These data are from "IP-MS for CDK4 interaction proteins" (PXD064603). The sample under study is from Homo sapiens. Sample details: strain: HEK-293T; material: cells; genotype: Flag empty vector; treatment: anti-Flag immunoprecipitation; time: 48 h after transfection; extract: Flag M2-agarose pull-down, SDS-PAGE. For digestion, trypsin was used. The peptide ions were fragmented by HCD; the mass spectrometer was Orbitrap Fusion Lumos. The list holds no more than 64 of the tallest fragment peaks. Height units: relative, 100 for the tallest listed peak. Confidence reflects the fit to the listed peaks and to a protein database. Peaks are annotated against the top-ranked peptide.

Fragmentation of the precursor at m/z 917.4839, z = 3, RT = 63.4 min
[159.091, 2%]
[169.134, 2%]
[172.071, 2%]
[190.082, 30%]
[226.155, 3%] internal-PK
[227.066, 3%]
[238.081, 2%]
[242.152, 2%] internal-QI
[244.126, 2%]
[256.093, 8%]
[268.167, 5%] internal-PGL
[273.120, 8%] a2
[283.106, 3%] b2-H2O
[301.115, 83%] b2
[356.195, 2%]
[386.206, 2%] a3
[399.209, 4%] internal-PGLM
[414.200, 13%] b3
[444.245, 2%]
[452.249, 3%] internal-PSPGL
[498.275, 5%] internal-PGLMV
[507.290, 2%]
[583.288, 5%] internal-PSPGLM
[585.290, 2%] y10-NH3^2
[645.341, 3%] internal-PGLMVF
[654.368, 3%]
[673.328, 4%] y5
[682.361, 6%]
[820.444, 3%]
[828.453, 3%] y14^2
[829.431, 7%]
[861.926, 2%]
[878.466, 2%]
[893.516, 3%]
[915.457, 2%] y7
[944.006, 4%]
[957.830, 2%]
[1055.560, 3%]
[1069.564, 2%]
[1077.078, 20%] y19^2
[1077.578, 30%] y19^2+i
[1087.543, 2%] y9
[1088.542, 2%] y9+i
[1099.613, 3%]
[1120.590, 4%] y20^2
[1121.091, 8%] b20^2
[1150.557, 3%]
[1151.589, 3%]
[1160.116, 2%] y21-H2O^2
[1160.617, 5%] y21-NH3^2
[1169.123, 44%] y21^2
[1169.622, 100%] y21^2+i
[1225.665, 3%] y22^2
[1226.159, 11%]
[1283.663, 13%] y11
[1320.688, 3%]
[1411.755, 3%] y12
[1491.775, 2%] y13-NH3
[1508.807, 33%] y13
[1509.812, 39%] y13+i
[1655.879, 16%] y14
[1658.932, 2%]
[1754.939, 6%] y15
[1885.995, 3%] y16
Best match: D[Carbamidomethyl]QIPSPGLMVFPKPVTALEYTFSR
Confidence: 0.45
Could also be: [Carbamidomethyl]-DQIPSPGLMVFPKPVTALEYTFSR (0.30)
Precursor neutral mass: 2749.430 Da